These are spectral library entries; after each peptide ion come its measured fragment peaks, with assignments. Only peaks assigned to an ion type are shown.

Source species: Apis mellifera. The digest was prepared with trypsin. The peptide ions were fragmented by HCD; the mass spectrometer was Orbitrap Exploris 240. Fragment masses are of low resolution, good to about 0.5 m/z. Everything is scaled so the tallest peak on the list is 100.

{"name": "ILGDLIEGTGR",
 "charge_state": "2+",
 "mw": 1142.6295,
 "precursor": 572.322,
 "mass": [157.17,175.18,199.27,214.21,215.20,227.19,232.22,284.29,371.23,390.32,391.24,399.23,501.29,512.29,519.30,520.31,632.47,633.42,745.53,746.47,860.56,900.49,917.60,918.53,1030.66,1031.63],
 "y": [4,12,95,4,9,37,5,7,12,30,6,16,5,5,36,5,28,6,34,9,10,4,100,36,21,13],
 "label": ["y1-H2O+","y1+","a2+","y2-H2O+","y2-NH3+","b2+","y2+","b3+","a4+","y4+","y4+ isotope","b4+","y5-H2O+","b5+","y5+","y5+ isotope","y6+","y6+ isotope","y7+","y7+ isotope","y8+","y9-NH3+","y9+","y9+ isotope","y10+","y10+ isotope"]}
Chance of being right: 99%